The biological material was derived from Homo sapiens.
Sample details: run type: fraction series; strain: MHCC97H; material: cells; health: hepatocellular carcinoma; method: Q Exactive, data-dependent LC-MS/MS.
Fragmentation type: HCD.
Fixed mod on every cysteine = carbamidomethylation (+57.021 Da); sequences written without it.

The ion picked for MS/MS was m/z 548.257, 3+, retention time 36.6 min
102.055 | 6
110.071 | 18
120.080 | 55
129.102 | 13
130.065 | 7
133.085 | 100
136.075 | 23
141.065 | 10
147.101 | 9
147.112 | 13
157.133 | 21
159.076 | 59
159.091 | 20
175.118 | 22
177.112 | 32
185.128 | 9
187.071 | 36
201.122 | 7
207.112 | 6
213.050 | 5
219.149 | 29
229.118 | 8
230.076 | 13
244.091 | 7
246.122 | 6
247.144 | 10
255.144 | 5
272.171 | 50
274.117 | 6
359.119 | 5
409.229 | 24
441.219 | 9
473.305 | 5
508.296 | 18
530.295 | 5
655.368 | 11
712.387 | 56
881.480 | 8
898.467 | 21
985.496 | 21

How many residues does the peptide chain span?
Residues: 14.

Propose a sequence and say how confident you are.
- DALDNESWGFVHPR, 99%

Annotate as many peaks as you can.
imm(E) (102.055) | imm(H) (110.071) | imm(F) (120.080) | internal AL-CO (157.133) | a2+ (159.076) | imm(W) (159.091) | y1+ (175.118) | internal AL (185.128) | b2+ (187.071) | internal LD-CO (201.122) | internal FV-CO (219.149) | internal LD (229.118) | internal DN (230.076) | internal NE (244.091) | internal SW-CO (246.122) | internal FV (247.144) | y2-NH3+ (255.144) | y2+ (272.171) | internal SW (274.117) | internal DNE (359.119) | y3+ (409.229) | y7-NH3++ (441.219) | y4+ (508.296) | y5+ (655.368) | y6+ (712.387) | y7+ (898.467) | y8+ (985.496)

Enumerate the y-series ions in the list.
y1, y2, y3, y4, y5, y6, y7 and y8.

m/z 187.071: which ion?
It is b2+ at m/z 187.071: the first 2 residues (DA), charge 1+.

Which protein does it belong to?
Reticulophagy regulator 3 (RETREG3, Q86VR2), residues 120 to 133.

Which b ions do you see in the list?
b2.